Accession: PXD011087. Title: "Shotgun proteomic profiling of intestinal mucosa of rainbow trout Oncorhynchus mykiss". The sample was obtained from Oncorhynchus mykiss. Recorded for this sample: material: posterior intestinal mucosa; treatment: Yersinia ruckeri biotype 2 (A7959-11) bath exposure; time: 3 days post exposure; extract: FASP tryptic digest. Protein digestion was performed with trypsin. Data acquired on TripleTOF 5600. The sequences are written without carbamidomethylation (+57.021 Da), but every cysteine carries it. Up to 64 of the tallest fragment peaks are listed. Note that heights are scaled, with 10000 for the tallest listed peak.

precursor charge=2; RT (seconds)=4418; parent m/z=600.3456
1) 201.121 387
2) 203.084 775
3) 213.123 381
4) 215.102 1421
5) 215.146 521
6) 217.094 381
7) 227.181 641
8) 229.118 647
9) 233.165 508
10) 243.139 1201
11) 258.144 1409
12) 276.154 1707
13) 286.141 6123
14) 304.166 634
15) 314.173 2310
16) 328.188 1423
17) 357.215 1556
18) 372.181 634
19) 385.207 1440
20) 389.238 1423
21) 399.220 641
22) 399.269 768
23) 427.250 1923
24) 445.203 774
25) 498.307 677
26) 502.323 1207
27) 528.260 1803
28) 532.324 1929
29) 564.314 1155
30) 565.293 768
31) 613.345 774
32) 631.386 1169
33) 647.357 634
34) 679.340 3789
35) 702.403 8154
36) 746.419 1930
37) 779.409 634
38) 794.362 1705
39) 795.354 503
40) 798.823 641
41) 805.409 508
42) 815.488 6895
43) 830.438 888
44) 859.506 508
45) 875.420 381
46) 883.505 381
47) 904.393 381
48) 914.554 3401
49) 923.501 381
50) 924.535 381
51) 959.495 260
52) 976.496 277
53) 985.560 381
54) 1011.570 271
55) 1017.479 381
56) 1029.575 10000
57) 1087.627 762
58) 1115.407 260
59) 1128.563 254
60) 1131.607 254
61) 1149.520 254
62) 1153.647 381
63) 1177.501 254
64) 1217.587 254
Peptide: AVDVIAELLEK [almost certain, 99%]
Modifications: none
Elemental formula: C54H94N12O18
Calculated mass: 1198.6809 Da
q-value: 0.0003
Matched peaks: 1029.575 (y9), 702.403 (y6), 815.488 (y7), 286.141 (b3), 914.554 (y8), 276.154 (y2), 357.215 (a4), 385.207 (b4), 328.188 (internal-DVI), 389.238 (y3), 215.102 (internal-VD), 258.144 (a3), 502.323 (y4), 399.220 (internal-DVIA), 924.535 (b9), 1011.570 (y9-H2O)